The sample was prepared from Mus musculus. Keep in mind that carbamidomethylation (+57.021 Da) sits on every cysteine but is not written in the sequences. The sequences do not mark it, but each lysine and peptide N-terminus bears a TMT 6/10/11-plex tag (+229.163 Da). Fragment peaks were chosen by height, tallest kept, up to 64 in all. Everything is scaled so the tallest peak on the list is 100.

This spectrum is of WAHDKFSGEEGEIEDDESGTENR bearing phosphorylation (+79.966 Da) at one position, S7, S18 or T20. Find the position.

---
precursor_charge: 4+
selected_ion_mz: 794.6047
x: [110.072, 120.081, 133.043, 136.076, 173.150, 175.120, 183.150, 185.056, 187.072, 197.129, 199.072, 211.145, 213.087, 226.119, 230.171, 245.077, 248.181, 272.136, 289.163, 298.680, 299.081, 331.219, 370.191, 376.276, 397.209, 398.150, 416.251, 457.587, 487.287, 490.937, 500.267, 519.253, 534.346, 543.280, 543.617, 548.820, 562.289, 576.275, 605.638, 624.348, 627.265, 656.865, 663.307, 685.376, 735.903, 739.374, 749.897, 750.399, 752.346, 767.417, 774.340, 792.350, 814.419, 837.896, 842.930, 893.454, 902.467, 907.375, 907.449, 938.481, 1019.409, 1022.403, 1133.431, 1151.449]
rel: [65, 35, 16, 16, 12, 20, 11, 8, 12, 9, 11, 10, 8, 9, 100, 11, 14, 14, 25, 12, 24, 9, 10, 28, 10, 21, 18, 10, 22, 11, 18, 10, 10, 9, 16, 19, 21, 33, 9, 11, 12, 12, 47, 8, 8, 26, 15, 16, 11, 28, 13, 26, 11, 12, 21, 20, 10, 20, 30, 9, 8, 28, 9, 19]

The answer is S7, corresponding to WAHDKFS(+79.97)GEEGEIEDDESGTENR. The ions y6 at 663.307, y7 at 792.350 and y9 at 1022.403 fit S7 and not S18. Take y5 at 576.275, y6 at 663.307 and y9 at 1022.403: this evidence fits S7 and not T20.

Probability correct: 0.99
Interpreted peaks: {"H immonium": 110.07, "F immonium": 120.08, "y1": 175.12, "int. GE": 187.07, "cleaved tag": 230.17, "int. ED": 245.08, "y2-NH3": 272.14, "y2": 289.16, "b4++": 370.19, "b1": 416.25, "b2": 487.29, "y4": 519.25, "b5++": 548.82, "y5": 576.28, "b3": 624.35, "b7-H3PO4++": 656.87, "y6": 663.31, "b8-H3PO4++": 685.38, "b4": 739.37, "b9-H3PO4++": 749.90, "b9-H3PO4++ M+1": 750.40, "y7-H2O": 774.34, "y7": 792.35, "b10-H3PO4++": 814.42, "b11-H3PO4++": 842.93, "y8": 907.38, "b12-H3PO4++": 907.45, "y9": 1022.40, "y10-H2O": 1133.43, "y10": 1151.45}